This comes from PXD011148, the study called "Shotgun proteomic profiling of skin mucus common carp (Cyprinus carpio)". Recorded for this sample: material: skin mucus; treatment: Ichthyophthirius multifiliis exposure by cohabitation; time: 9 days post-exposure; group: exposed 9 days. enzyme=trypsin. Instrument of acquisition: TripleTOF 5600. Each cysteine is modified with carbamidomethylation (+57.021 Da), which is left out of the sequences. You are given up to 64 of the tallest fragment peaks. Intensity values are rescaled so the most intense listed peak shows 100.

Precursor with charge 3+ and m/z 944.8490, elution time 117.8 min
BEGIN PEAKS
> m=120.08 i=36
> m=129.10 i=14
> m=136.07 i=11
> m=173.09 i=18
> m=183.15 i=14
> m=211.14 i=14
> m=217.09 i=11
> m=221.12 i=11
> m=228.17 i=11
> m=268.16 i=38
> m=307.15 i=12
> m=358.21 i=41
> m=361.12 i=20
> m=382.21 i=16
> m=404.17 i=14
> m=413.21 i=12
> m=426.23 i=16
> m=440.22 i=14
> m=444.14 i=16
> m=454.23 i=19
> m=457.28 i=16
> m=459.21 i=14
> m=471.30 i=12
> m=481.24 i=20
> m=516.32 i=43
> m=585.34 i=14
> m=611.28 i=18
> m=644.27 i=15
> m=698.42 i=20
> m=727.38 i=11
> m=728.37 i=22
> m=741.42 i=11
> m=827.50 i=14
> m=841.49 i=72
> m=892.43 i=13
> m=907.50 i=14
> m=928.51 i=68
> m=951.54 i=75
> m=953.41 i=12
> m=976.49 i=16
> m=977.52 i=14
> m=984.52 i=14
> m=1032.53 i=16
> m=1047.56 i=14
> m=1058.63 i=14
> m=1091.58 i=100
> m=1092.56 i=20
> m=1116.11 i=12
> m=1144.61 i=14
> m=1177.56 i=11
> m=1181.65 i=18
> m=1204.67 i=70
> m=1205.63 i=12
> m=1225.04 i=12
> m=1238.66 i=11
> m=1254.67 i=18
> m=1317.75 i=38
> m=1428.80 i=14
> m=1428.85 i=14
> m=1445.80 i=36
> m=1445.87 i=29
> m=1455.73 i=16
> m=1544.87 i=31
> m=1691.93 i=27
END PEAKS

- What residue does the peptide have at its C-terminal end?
  R, arginine.

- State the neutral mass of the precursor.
  2831.525 Da [(m/z − 1.00728) × 3].

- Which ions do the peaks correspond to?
  * 516.32 = y4
* 841.49 = y7 +PLD
* 928.51 = y8 +S
* 1091.58 = y9 +Y
* 1204.67 = y10 +L
* 1317.75 = y11 +L
* 1445.80 = y12 +Q
* 1544.87 = y13 +V
* 1691.93 = y14 +F
* 951.54 = y16++ +PL
* 1058.63 = y18++ +TI
* 1116.11 = y19++ +D
* 1181.65 = y20++ +M
* 1238.66 = y21++ +N
* 173.09 = b2 +AT
* 1428.80 = y12-NH3
* 268.16 = b3-H2O
* 454.23 = b5-NH3
* 183.15 = int. IP-CO
* 211.14 = int. IP
* 228.17 = int. VK
* 457.28 = int. PLFV
* 471.30 = int. IPLF
* 698.42 = int. PLFVQL
* 120.08 = F immonium
* 136.07 = Y immonium

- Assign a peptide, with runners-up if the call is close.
  ATIANMDTIPLFVQLLYSPLDNVKR (confidence 99%)

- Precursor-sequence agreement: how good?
  Expected m/z 944.8491; deviation -0.1 ppm.

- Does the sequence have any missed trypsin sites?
  1, namely after K24.